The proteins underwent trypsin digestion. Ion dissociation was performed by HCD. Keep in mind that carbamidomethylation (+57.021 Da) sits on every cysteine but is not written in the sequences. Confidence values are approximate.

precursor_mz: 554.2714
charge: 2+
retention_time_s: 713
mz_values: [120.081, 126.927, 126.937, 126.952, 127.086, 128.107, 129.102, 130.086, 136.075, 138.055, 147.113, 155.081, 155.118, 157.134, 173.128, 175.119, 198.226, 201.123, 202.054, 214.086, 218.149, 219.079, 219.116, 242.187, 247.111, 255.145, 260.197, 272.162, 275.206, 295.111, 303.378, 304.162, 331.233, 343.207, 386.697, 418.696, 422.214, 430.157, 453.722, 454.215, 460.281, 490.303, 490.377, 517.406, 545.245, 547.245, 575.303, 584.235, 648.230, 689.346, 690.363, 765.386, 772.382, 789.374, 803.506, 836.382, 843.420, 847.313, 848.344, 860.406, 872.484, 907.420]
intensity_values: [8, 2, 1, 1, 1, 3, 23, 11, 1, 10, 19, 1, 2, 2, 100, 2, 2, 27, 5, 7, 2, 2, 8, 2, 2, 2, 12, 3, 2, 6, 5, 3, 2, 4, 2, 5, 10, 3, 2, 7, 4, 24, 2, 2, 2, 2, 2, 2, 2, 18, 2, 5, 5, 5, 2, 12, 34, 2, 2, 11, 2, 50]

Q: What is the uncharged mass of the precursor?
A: The calculation (m/z − 1.00728) × 2 returns 1106.528 Da.

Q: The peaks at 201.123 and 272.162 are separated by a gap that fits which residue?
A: The peaks are 71.039 apart, matching alanine (A) with residue mass 71.037.

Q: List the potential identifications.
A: SIAM[+15.9949]NDEAIK [confident, 99%]

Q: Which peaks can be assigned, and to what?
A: y1-H2O 129.102; y1-NH3 130.086; y1 147.113; a2 173.128; b2 201.123; internal AM[+15.9949] 219.079; y2-H2O 242.187; y2 260.197; b3 272.162; y3 331.233; y7-CH4SO 2+ 386.697; y7 2+ 418.696; y8-CH4SO 2+ 422.214; internal NDEA 430.157; y8 2+ 454.215; y4 460.281; y5 575.303; y6 689.346; y7-CH4SO 772.382; y7 836.382; y8-CH4SO 843.420; b8 848.344; y8 907.420

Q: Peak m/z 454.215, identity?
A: m/z 454.215 is y8 2+: the last 8 residues (AMNDEAIK), charge 2+.

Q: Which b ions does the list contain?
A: b2, b3 and b8.

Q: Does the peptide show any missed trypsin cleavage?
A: None.